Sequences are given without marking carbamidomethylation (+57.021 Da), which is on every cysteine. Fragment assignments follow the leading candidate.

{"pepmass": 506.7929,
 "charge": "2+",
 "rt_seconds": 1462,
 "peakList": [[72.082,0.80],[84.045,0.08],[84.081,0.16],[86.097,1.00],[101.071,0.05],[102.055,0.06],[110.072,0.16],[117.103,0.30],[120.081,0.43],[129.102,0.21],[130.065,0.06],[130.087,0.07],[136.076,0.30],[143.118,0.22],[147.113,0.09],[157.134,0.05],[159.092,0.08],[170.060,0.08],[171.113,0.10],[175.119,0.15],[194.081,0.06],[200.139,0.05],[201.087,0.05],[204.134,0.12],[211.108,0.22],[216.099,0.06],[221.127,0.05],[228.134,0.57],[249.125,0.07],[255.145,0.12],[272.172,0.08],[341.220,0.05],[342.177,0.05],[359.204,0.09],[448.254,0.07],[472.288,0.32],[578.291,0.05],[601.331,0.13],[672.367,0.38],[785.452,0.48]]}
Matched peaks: 175.12 -> y1 +R | 272.17 -> y2 +P | 359.20 -> y3 +S | 472.29 -> y4 +I | 601.33 -> y5 +E | 672.37 -> y6 +A | 785.45 -> y7 +I | 228.13 -> b2 +VQ | 341.22 -> b3 +I | 255.15 -> y2-17 | 342.18 -> y3-17 | 448.25 -> y8-18^2+ | 211.11 -> b2-17 | 200.14 -> a2 | 201.09 -> internal AE | 72.08 -> imm(V) | 84.05 -> imm(E-18) | 86.10 -> imm(L/I) | 101.07 -> imm(Q) | 102.06 -> imm(E)
Rank 1: VQIAEISPR
Certainty: firm, 99%
PTMs: none
Chemical formula: C44H77N13O14
Monoisotopic mass: 1011.5713 Da
Explained intensity: 64%
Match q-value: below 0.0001
From protein: Bravo-like intracellular region (EmuJ_000264700, A0A087W2P1)
Protein positions: 191-199
Stretches of unproven order: V1-Q2

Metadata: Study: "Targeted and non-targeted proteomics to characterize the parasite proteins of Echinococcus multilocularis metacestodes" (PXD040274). In terms of species, the sample is from Echinococcus multilocularis. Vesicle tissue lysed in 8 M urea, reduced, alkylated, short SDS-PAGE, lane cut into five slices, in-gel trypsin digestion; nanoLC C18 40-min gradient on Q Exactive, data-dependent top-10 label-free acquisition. Conditions of this sample: material: metacestode vesicle tissue; method: nanoLC C18, Q Exactive, data-dependent label-free. The digest was prepared with trypsin. How were the ions fragmented? By HCD.